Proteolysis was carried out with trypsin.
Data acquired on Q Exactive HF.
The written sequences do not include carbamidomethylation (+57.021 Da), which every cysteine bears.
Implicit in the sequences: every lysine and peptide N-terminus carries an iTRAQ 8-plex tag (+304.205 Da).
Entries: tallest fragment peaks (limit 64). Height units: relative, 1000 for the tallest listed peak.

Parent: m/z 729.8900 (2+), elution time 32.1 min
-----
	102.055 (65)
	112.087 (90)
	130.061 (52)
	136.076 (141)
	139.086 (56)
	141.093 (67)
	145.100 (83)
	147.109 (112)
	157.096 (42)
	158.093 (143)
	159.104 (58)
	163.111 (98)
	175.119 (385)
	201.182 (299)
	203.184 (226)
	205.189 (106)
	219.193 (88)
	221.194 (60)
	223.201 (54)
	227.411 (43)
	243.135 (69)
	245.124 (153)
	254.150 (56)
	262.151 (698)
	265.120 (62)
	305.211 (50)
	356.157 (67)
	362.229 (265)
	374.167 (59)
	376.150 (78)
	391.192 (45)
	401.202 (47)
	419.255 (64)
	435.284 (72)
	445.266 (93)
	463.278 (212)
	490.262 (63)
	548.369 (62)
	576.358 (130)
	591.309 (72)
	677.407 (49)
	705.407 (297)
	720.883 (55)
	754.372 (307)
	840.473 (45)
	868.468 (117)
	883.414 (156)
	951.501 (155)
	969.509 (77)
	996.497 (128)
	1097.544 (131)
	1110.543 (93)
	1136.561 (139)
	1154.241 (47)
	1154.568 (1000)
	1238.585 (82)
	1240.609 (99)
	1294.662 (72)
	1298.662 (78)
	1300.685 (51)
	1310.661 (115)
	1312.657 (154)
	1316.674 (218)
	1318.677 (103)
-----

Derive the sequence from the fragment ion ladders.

Neutral precursor mass: 1457.765 Da, from m/z 729.8900 at charge 2+.

The y series goes from the C-terminus, and its starting value is water plus a proton (19.018):
y1 175.119: +156.101 = R
y2 262.151: +87.032 = S
y3 391.192: +129.041 = E
y4 490.262: +99.070 = V
y5 591.309: +101.047 = T
y6 754.372: +163.063 = Y
y7 883.414: +129.042 = E
y8 996.497: +113.083 = L/I
y9 1097.544: +101.047 = T
Intact peptide (MH+) less the final y ion: 361.23 = G with the terminal +304.21

Start at 1.007 (a proton) and follow the b series from the N-terminus:
b1 362.229: +361.222 = G with the terminal +304.21
b2 463.278: +101.049 = T
b3 576.358: +113.080 = L/I
b4 705.407: +129.049 = E
b5 868.468: +163.061 = Y
b6 969.509: +101.041 = T

Answer: the peptide is GTIEYTVESR, with calculated mass 1457.767 Da. Telling L from I takes more than these masses.

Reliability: 99%
Annotation: 102.055 E immonium | 112.087 R-NH3 immonium | 136.076 Y immonium | 158.093 y1-NH3 | 175.119 y1 | 243.135 int. IE | 245.124 y2-NH3 | 262.151 y2 | 265.120 int. YT | 305.211 whole tag | 362.229 b1 | 374.167 y3-NH3 | 391.192 y3 | 435.284 a2 | 445.266 b2-H2O | 463.278 b2 | 490.262 y4 | 548.369 a3 | 576.358 b3 | 591.309 y5 | 705.407 b4 | 720.883 prec-H2O++ | 754.372 y6 | 840.473 a5 | 868.468 b5 | 883.414 y7 | 951.501 b6-H2O | 969.509 b6 | 996.497 y8 | 1097.544 y9